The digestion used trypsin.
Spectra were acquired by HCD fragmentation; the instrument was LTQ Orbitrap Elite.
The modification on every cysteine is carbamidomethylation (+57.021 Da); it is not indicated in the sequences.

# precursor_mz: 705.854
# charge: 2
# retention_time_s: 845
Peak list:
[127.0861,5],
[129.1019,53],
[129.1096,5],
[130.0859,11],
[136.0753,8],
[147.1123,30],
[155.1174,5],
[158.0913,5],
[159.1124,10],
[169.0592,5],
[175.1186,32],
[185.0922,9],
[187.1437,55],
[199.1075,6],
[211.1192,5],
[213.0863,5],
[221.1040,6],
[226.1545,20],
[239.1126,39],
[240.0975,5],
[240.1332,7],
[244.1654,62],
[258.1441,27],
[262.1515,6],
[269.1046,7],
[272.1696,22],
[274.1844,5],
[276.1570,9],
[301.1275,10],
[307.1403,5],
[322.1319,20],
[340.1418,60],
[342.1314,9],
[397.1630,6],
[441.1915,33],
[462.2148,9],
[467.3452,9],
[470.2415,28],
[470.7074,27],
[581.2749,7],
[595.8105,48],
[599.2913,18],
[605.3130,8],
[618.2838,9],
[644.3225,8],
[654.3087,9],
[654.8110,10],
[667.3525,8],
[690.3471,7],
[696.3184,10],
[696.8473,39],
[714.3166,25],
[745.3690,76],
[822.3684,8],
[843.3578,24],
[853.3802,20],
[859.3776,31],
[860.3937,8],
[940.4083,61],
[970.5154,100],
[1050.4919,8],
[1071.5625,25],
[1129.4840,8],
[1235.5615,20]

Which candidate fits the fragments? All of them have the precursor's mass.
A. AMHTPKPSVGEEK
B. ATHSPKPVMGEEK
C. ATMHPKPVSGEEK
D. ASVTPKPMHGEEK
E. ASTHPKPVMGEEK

AMHTPKPSVGEEK, listed as A.

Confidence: 99%
Fragment annotation: {"147.11": "y1 +K", "276.16": "y2 +E", "462.21": "y4 +GE", "745.37": "y7 +PSV", "970.52": "y9 +PK", "1071.56": "y10 +T", "340.14": "b3 +AMH", "441.19": "b4 +T", "129.10": "y1-H2O", "130.09": "y1-NH3", "258.14": "y2-H2O", "595.81": "y11-H2O++", "322.13": "b3-H2O", "696.85": "precursor-H2O++"}